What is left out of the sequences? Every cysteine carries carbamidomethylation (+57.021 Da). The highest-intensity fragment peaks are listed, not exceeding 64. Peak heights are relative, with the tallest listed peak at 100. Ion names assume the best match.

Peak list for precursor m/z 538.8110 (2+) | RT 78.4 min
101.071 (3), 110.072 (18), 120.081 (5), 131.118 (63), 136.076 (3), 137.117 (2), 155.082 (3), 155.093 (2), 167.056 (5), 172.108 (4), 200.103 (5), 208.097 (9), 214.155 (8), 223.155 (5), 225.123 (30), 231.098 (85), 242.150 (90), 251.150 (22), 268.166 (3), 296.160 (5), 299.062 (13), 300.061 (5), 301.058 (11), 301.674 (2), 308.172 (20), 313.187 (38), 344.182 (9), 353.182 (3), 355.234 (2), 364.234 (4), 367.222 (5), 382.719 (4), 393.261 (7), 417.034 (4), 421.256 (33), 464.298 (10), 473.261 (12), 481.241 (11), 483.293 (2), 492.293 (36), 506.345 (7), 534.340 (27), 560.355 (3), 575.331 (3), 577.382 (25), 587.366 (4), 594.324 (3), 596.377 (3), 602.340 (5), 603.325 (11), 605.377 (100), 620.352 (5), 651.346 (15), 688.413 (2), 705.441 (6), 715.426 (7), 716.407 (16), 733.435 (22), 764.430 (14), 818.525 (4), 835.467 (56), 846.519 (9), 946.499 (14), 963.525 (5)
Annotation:
231.10	y2
344.18	y3
481.24	y4
594.32	y5
651.35	y6
764.43	y7
382.72	y7++
835.47	y8
963.53	y9
242.15	b2
313.19	b3
483.29	b5
596.38	b6
733.44	b7
367.22	b7++
846.52	b8
946.50	y9-NH3
473.26	y9-H2O++
225.12	b2-NH3
296.16	b3-NH3
715.43	b7-H2O
716.41	b7-NH3
214.16	a2
705.44	a7
818.53	a8
172.11	int(QA-CO)
200.10	int(QA)
223.16	int(LH-CO)
251.15	int(LH)
308.17	int(GLH)
355.23	int(ALGL)
364.23	int(LHL)
421.26	int(LGLH)
101.07	immonium Q
110.07	immonium H
ID: IQALGLHLPD (very high)
PTMs: none
Theoretical neutral mass: 1075.6026 Da
Mass error: +4.5 ppm
Matched intensity: 61%
Bond coverage: 8 of 9
Protein: Male-enhanced antigen 1 (MEA1, Q16626)
Position in protein: 100-109
Taxon: Homo sapiens
Residues the ladder does not order: P9-D10

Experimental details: The biological source of the sample is Homo sapiens. Sample conditions: strain: SH-SY5Y; material: cells; genotype: tetracycline-inducible TrkA expression, induced; treatment: NGF, unstimulated control (SILAC mix); method: Q Exactive, triple SILAC labelling; extract: phosphopeptides, SCX fractionation and TiO2 enrichment; silac time points: 0, 10, 45 min; fraction: SCX S13_S14. The experiment used HCD for fragmentation.